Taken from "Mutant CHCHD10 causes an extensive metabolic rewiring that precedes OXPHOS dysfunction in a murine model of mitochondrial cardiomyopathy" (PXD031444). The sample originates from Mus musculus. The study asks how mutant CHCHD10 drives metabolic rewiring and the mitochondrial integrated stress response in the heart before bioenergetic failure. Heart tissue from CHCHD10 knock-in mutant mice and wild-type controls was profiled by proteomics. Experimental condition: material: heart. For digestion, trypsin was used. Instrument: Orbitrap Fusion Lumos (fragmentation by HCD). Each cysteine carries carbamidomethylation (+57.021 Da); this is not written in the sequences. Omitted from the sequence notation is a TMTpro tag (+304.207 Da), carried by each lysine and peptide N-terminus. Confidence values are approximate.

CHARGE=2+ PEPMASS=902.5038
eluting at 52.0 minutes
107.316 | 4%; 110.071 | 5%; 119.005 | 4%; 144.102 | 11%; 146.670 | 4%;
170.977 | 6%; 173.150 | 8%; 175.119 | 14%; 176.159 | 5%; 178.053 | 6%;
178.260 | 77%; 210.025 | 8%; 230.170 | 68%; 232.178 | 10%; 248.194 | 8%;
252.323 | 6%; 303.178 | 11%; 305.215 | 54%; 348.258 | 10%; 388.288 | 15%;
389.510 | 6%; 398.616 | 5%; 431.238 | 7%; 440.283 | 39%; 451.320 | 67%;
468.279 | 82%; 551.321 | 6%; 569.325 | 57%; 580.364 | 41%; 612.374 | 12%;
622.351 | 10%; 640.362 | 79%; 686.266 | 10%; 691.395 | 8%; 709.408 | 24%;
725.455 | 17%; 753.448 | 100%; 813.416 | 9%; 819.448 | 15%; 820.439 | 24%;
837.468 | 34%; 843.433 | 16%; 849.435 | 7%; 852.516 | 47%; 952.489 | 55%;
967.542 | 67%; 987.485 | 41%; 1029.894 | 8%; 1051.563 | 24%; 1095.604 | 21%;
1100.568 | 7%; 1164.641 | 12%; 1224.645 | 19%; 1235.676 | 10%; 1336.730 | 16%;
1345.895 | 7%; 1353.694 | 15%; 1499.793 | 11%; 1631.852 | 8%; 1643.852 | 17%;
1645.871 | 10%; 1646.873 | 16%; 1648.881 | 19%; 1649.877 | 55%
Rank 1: YTALVDQEEK (confident, 99%)
Chemical formula: C68[13C]14H132N14[15N]4O26 | Calculated mass: 1802.9911 Da | Error: +1.1 ppm | Bonds covered: 9 of 9 | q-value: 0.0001 | Protein match: ATP synthase peripheral stalk subunit d, mitochondrial (Atp5pd, Q9DCX2) | Residues: 86-95 | Organism: Mus musculus
Explained peaks: whole tag at 305.215, a1 at 440.283, y1 at 451.320, b1 at 468.279, b2-H2O at 551.321, b2 at 569.325, y2 at 580.364, a3 at 612.374, b3-H2O at 622.351, b3 at 640.362, y3-H2O at 691.395, y3 at 709.408, a4 at 725.455, b4 at 753.448, y4-H2O at 819.448, y4-NH3 at 820.439, y4 at 837.468, b5 at 852.516, y5 at 952.489, b6 at 967.542, y6 at 1051.563, b7 at 1095.604, y7 at 1164.641, b8 at 1224.645, y8 at 1235.676, y9 at 1336.730, b9 at 1353.694